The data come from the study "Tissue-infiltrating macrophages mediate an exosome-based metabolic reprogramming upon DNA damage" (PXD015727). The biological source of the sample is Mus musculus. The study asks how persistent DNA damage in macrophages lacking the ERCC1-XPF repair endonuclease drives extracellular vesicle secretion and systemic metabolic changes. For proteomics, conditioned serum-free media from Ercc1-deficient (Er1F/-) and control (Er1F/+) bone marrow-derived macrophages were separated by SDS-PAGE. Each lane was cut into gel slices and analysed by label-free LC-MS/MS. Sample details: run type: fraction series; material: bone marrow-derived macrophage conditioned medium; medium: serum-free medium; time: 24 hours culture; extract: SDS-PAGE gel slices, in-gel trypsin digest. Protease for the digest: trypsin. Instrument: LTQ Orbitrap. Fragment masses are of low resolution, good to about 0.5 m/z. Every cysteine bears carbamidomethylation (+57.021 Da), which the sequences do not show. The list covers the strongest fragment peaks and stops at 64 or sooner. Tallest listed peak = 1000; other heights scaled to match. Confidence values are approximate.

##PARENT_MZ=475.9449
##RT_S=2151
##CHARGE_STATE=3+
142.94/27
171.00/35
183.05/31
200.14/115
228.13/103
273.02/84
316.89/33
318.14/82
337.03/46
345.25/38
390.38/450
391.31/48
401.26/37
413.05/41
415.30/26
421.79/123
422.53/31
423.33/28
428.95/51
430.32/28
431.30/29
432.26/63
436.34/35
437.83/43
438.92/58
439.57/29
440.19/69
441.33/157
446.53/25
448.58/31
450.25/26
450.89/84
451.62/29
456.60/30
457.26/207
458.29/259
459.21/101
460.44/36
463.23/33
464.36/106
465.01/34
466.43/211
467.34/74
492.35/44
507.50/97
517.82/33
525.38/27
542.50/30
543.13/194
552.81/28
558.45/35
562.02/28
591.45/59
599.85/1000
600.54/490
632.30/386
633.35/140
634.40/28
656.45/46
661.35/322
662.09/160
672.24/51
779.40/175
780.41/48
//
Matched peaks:
200.14: a2
228.13: b2
401.26: y6^2
441.33: b8^2
450.89: y7^2
507.50: y8^2
543.13: y9^2
599.85: y10^2
Proposed sequence: NLNAIVQKLQER (firm, 99%)
Calculated monoisotopic mass: 1424.8100 Da; Precursor error: +2.0 ppm; Matched intensity: 27%; Taxon: Mus musculus